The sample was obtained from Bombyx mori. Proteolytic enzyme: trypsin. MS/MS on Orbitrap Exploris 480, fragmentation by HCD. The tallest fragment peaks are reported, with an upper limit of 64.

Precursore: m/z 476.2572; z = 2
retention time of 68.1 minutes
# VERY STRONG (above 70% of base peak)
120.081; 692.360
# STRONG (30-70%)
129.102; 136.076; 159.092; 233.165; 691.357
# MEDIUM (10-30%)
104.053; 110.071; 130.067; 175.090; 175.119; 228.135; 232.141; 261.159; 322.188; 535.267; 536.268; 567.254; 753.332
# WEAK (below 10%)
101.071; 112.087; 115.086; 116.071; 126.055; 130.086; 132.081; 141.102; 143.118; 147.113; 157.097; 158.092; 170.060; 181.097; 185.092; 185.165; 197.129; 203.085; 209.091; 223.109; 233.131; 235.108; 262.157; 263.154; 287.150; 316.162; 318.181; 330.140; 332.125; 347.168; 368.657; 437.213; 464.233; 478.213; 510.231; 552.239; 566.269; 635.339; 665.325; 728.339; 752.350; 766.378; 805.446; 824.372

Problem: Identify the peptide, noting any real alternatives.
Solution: FIGVAMTGR
Posterior probability: 99%
Other candidates: none

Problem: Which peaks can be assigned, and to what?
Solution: 104.053: M immonium, 112.087: R-NH3 immonium, 120.081: F immonium, 158.092: y1-NH3, 175.119: y1, 228.135: internal-GVA, 232.141: y2, 233.165: a2, 261.159: b2, 316.162: y3-NH3, 318.181: b3, 464.233: y4, 535.267: y5, 691.357: y7

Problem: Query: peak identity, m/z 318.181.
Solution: m/z 318.181 corresponds to b3, i.e. the first 3 residues (FIG), charge 1+.

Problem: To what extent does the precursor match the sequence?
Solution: Theory gives m/z 476.2577; the error is then -1.0 ppm.

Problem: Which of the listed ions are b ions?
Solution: b2 and b3.

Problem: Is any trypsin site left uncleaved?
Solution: Zero missed sites.